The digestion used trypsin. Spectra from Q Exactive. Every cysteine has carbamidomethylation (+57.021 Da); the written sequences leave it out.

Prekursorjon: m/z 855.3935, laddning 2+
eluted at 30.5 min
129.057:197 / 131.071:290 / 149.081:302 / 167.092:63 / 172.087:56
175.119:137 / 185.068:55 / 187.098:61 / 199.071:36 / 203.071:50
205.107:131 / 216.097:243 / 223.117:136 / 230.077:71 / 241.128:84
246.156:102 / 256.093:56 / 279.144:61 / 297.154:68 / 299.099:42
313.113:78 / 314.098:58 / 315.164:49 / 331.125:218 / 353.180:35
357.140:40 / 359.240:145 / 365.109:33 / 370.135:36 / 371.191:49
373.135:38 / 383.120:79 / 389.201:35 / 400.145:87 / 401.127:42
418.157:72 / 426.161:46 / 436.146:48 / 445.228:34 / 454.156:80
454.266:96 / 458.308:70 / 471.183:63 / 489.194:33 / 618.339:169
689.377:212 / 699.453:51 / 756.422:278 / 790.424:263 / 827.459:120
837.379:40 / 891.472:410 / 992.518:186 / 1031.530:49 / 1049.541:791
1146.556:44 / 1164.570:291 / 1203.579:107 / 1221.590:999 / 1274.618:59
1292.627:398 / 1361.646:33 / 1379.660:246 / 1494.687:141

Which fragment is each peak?
y1 = 175.12, b2-NH3 = 199.07, b2 = 216.10, internal ND = 230.08, y2 = 246.16, b3-H2O = 313.11, b3-NH3 = 314.10, b3 = 331.13, y3 = 359.24, b4-H2O = 400.15, b4-NH3 = 401.13, b4 = 418.16, y4 = 458.31, b5-H2O = 471.18, b5 = 489.19, y5 = 618.34, y6 = 689.38, y7 = 790.42, y8 = 891.47, y9 = 992.52, y10-H2O = 1031.53, y10 = 1049.54, y11-H2O = 1146.56, y11 = 1164.57, y12-H2O = 1203.58, y12 = 1221.59, y13-H2O = 1274.62, y13 = 1292.63, y14-H2O = 1361.65, y14 = 1379.66, y15 = 1494.69

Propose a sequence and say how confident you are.
TNDSAGDGTTTACVLAR
Confidence: 99%

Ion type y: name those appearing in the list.
y1, y2, y3, y4, y5, y6, y7, y8, y9, y10, y11, y12, y13, y14 and y15.

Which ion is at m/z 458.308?
That peak, m/z 458.308, is y4: the last 4 residues (VLAR), charge 1+.

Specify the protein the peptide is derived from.
RuBisCO large subunit-binding protein subunit alpha, chloroplastic (LOC112295959, A0A2K1IYZ9, Physcomitrium patens), residues 166 to 182 (shared; other genes: 2).

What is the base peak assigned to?
The ion y12 accounts for m/z 1221.590: the last 12 residues (GDGTTTACVLAR), charge 1+.